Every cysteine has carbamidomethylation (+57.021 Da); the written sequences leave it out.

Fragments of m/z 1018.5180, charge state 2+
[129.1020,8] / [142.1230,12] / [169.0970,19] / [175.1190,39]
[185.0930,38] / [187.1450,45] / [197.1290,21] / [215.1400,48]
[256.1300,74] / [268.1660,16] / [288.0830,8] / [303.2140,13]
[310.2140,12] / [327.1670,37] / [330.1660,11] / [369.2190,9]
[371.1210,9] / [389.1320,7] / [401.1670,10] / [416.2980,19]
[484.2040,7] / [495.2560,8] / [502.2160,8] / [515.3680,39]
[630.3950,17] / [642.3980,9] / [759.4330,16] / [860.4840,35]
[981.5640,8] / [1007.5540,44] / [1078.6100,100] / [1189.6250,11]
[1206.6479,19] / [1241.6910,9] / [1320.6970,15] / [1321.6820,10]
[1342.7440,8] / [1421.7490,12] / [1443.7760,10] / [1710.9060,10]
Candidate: ITIDGDTNQAFTEDVLKR, near certain
Modified residues: none
Calculated monoisotopic mass: 2035.0222 Da
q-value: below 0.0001
Protein match: Transketolase (NCU01328, F5HDV2)
Species: Neurospora crassa
Residues whose order the peaks leave open: I1-T2, I3-D6, Q9-A10
Peaks accounted for:
- y1, 175.1190
- y2, 303.2140
- y3, 416.2980
- y4, 515.3680
- y5, 630.3950
- y6, 759.4330
- y7, 860.4840
- y8, 1007.5540
- y10, 1206.6479
- y11, 1320.6970
- y12, 1421.7490
- b2, 215.1400
- y10-NH3, 1189.6250
- b2-H2O, 197.1290
- b3-H2O, 310.2140
- a2, 187.1450
- internal-DGD, 288.0830
- internal-TID, 330.1660
- internal-DGDT, 389.1320
- internal-IDGD, 401.1670

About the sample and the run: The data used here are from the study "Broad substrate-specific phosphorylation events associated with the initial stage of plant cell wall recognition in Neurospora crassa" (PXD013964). The material is from Neurospora crassa. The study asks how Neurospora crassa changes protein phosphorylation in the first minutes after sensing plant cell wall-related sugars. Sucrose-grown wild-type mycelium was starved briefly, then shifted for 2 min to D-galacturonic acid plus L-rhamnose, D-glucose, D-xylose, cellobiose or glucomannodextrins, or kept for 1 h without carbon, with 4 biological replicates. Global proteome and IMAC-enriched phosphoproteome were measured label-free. Protease used: trypsin. Spectrometer: Q Exactive.